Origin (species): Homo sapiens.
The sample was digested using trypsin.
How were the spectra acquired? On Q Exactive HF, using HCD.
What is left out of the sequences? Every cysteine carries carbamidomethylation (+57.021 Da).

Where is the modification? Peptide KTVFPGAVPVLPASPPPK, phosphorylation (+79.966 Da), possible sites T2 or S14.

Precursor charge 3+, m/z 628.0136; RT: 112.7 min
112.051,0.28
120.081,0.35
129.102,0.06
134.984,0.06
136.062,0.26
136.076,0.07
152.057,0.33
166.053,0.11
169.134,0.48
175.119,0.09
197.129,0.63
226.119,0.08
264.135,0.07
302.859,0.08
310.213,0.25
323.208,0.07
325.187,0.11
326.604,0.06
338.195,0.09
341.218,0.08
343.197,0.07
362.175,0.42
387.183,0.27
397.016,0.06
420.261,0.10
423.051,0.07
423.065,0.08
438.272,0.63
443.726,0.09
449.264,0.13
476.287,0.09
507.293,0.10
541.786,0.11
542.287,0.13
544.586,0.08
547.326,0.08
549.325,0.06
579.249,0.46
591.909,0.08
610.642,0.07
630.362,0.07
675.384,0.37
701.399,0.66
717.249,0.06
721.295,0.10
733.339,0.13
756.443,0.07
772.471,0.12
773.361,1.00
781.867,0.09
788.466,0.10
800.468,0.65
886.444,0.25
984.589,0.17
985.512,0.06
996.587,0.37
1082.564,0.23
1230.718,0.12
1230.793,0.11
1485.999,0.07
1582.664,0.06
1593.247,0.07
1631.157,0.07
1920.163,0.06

Putting the modification on S14 matches b7 at 701.399, y7 at 773.361 and b8 at 800.468; putting it on T2 does not. Modification site S14, peptide KTVFPGAVPVLPAS[Phospho]PPPK.

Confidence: 0.99
Ion assignments:
- y7, 773.361
- b7, 701.399
- b8, 800.468
- y4, 438.272
- int. VP, 197.129
- int. VP-CO, 169.134
- b10, 996.587
- y7-H3PO4, 675.384
- Imm-F, 120.081
- y7++, 387.183
- y8, 886.444
- int. PVL, 310.213
- y10, 1082.564
- y10-H3PO4, 984.589
- b9++, 449.264
- y10++ 13C, 542.287
- a8, 772.471
- y10++, 541.786
- int. PGAV, 325.187
- y8-H3PO4, 788.466
- y5-H3PO4, 507.293
- y4-H2O, 420.261
- y7-H3PO4++, 338.195
- b4, 476.287
- y8++, 443.726
- y3, 341.218
- int. PGA, 226.119
- b6, 630.362
- y3-H2O, 323.208
- y1-H2O, 129.102
- y9, 985.512